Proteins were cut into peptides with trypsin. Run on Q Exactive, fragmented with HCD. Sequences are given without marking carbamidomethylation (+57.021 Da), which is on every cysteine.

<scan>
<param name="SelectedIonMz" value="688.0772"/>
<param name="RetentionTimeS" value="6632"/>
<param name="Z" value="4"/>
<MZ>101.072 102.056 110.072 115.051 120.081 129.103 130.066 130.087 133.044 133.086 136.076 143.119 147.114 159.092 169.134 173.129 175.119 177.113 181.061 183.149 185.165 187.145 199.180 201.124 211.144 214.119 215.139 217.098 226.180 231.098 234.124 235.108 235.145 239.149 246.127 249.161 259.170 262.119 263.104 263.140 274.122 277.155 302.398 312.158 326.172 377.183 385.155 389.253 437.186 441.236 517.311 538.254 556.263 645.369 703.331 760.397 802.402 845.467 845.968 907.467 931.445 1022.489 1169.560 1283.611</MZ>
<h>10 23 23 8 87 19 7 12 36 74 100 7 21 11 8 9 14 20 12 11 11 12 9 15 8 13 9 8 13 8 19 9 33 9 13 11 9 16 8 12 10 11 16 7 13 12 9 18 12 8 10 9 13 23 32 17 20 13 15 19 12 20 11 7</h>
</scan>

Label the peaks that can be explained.
mz,ion
147.114,y(1)
389.253,y(2)
517.311,y(3)
645.369,y(5)
760.397,y(6)
907.467,y(7)
1022.489,y(8)
1169.560,y(9)
1283.611,y(10)
326.172,b(3)
556.263,b(5)
703.331,b(6)
802.402,b(7)
931.445,b(8)
129.103,y(1)-H2O
130.087,y(1)-NH3
538.254,b(5)-H2O
183.149,int. PI-CO
187.145,int. IT-CO
211.144,int. PI
214.119,int. VN
215.139,int. IT
231.098,int. TE
234.124,int. NF-CO
235.108,int. FD-CO
235.145,int. YV-CO
246.127,int. CL-CO
249.161,int. LY-CO
262.119,int. NF
263.104,int. FD
263.140,int. YV
274.122,int. CL
277.155,int. LY
377.183,int. YVN
437.186,int. CLY
441.236,int. PITE
101.072,Imm-Q
102.056,Imm-E
120.081,Imm-F
133.044,Imm-C(cam)
136.076,Imm-Y

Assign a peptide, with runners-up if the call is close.
DPITEFVECLYVNFDFDGAQK(gg)K (confidence 99%)

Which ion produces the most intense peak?
The ion at m/z 136.076 is Imm-Y, corresponding to the immonium ion of tyrosine.

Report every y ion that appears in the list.
y1, y2, y3, y5, y6, y7, y8, y9 and y10.

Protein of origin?
Eukaryotic translation initiation factor 3 subunit E (EIF3E, P60228), residues 290 to 311.

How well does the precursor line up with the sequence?
The deviation from the calculated m/z of 688.0758 is +2.0 ppm.